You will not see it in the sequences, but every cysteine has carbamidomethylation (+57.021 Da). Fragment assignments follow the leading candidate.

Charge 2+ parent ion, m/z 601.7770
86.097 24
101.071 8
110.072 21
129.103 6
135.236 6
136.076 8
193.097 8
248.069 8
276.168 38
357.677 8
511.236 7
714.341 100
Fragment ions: L/I immonium at 86.097, a2 at 101.071, internal SC at 248.069, y2 at 276.168, y6++ at 357.677, y6 at 714.341
Potential peptides:
#1 GASCLPPEDTR (confidence 0.60)

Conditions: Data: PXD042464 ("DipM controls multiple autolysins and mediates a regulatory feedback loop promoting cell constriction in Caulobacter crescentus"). The sample analysed here came from Caulobacter vibrioides. Formaldehyde-crosslinked cells grown in M2G with xylose were lysed (French press, Triton X-100), anti-FLAG magnetic bead pull-down, on-bead trypsin digestion, C18 cleanup, LC-MS/MS on Q Exactive Plus. Sample details: strain: NA1000 derivative; material: cells; extract: anti-FLAG co-immunoprecipitation after formaldehyde crosslinking. Digestion protease: trypsin. Instrument: Q Exactive Plus (fragmentation by HCD).